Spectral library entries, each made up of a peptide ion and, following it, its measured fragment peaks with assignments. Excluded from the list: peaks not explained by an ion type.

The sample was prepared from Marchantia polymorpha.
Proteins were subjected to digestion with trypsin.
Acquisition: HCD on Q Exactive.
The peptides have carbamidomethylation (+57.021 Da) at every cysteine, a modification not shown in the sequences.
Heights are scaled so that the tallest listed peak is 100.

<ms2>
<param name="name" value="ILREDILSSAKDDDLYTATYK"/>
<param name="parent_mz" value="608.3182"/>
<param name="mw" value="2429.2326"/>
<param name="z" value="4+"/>
<peak_mz>102.056 129.103 130.087 136.076 147.077 147.113 173.093 173.129 199.181 201.123 227.177 249.160 277.156 292.161 310.177 411.225 482.260 583.310 627.346 728.885 729.382 740.435 745.847 746.371 786.411 789.374 842.929 853.524</peak_mz>
<intensity>8.1 52.7 10.9 100.0 6.1 15.0 7.0 9.5 6.2 18.3 7.3 6.3 9.1 7.6 15.6 14.7 19.9 39.7 40.5 6.7 9.9 50.2 6.0 26.9 55.7 21.5 6.2 13.8</intensity>
<annotation>"E immonium" "y1-H2O" "y1-NH3" "Y immonium" "y2-NH3 2+" "y1" "internal-TA" "internal-LS-CO" "a2" "internal-LS" "b2" "internal-LY-CO" "internal-LY" "y5 2+" "y2" "y3" "y4" "y5" "b5" "b13 2+" "b13 2+ iso1" "b6" "y13 2+" "y6" "b14 2+" "y14 2+" "b15 2+" "b7"</annotation>
</ms2>
Confidence: confident

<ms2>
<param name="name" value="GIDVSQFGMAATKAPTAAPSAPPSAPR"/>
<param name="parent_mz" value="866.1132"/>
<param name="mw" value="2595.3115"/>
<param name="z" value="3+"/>
<peak_mz>120.081 143.118 167.082 169.097 171.113 181.097 185.092 187.108 199.108 215.103 216.098 230.150 238.119 252.134 256.129 270.145 272.174 286.140 301.189 312.677 341.183 357.214 372.225 385.208 440.239 472.243 527.295 610.329 624.348 695.387 709.895 747.364 760.414 782.417 831.455 879.470 925.484 950.508 999.020 999.520 1021.549 1054.542 1106.568 1122.597 1213.614 1219.648 1290.685 1377.694</peak_mz>
<intensity>3.7 18.5 3.1 2.9 14.7 3.2 3.5 11.8 3.6 3.9 5.4 6.6 6.6 5.6 5.6 5.6 5.0 43.7 2.7 18.2 8.8 9.3 3.8 7.1 21.3 4.8 7.7 5.0 40.7 7.8 3.5 3.7 4.2 9.4 4.1 100.0 9.7 13.0 6.3 9.5 6.1 3.4 9.6 3.6 3.4 25.1 8.3 3.4</intensity>
<annotation>"F immonium" "a2" "internal-PS-H2O" "internal-AP" "b2" "internal-PT-H2O" "internal-PS" "internal-VS" "internal-PT" "internal-DV" "internal-SQ" "internal-TK" "internal-APS-H2O" "internal-APT-H2O" "internal-APS" "internal-APT" "y2" "b3" "internal-ATK" "y6 2+" "internal-APTA" "a4" "internal-AATK" "b4" "y9 2+" "b5" "y5" "y13 2+" "y6" "y7" "y15 2+" "b7" "y16 2+" "y8" "y18 2+" "y9" "y20 2+" "y10" "y21 2+" "y21 2+ iso1" "y11" "y22-NH3 2+" "y23 2+" "y12" "y25 2+" "y13" "y14" "b14"</annotation>
</ms2>
Confidence: confident